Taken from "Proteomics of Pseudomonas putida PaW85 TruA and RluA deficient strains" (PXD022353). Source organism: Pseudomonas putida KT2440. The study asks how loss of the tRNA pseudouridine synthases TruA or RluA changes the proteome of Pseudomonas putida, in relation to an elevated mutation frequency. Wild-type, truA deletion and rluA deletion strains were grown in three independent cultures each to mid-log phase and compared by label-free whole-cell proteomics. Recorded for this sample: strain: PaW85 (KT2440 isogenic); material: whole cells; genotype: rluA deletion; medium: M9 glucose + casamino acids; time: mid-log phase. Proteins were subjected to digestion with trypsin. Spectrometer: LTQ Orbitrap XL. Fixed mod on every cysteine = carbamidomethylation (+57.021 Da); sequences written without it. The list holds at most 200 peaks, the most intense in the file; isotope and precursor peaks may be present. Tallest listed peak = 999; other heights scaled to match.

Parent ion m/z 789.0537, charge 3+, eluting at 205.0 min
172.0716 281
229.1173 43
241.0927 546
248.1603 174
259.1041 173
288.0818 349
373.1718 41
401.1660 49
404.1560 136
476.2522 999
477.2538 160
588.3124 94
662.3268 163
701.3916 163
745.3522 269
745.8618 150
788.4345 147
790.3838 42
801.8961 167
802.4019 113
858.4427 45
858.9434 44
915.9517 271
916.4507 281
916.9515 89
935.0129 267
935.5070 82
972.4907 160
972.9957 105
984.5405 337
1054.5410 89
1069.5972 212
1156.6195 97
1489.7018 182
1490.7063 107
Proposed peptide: NGSYLDLLSSTTTHNVWPMTK - confident
Modifications: none
Protein's organism: Pseudomonas putida
Stretches of unproven order: N1-G2, S9-V16, P18-M19, T20-K21
Fragment matches: {"248.1603": "y2", "476.2522": "y4", "662.3268": "y5", "1489.7018": "y13", "745.3522": "y13^2", "801.8961": "y14^2", "858.4427": "y15^2", "915.9517": "y16^2", "972.4907": "y17^2", "172.0716": "b2", "259.1041": "b3", "241.0927": "b3-H2O", "404.1560": "b4-H2O", "229.1173": "internal LD", "477.2538": "y4+i", "802.4019": "y14^2+i", "858.9434": "y15^2+i", "916.4507": "y16^2+i", "916.9515": "y16^2+2i", "972.9957": "y17^2+i", "1490.7063": "y13+i"}